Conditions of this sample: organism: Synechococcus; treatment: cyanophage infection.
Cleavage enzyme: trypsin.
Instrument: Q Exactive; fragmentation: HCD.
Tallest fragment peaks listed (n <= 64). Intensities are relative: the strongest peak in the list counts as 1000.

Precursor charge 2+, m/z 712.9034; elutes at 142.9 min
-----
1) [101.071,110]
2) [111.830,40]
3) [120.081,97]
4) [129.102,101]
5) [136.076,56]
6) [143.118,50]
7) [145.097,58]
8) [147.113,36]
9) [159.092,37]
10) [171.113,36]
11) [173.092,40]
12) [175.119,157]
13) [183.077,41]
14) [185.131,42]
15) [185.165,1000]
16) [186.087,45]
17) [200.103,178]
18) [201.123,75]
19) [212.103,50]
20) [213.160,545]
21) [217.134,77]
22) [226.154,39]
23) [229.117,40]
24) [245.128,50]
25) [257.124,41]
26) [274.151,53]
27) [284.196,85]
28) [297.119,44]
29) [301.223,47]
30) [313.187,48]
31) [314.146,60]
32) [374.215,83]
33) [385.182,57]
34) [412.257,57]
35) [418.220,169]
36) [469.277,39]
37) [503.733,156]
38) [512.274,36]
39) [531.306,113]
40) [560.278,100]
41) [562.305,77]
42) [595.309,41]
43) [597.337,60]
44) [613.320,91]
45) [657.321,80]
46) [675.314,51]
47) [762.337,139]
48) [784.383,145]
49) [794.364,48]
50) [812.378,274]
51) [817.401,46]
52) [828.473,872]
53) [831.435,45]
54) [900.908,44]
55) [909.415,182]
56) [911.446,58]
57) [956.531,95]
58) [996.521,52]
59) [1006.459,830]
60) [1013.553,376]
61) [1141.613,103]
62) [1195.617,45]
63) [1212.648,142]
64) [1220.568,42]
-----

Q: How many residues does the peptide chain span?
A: 13 residues long.

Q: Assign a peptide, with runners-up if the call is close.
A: VLAQGQPTVIGWR (prob. 99%)

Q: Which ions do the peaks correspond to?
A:
| m/z | ion |
|---|---|
| 175.119 | y1 |
| 418.220 | y3 |
| 531.306 | y4 |
| 828.473 | y7 |
| 956.531 | y8 |
| 1013.553 | y9 |
| 1141.613 | y10 |
| 1212.648 | y11 |
| 213.160 | b2 |
| 284.196 | b3 |
| 412.257 | b4 |
| 469.277 | b5 |
| 597.337 | b6 |
| 996.521 | y9-17 |
| 562.305 | y10-18(2+) |
| 1195.617 | y11-17 |
| 185.165 | a2 |
| 143.118 | internal IG-28 |
| 171.113 | internal IG |
| 186.087 | internal QG |
| 200.103 | internal AQ |
| 201.123 | internal TV |
| 257.124 | internal AQG |
| 313.187 | internal LAQ |
| 314.146 | internal QGQ |
| 385.182 | internal AQGQ |
| 101.071 | immonium Q |
| 159.092 | immonium W |

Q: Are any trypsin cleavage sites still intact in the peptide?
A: No.

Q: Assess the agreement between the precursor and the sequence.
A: From the calculated m/z, 712.9041, an error of -0.9 ppm follows.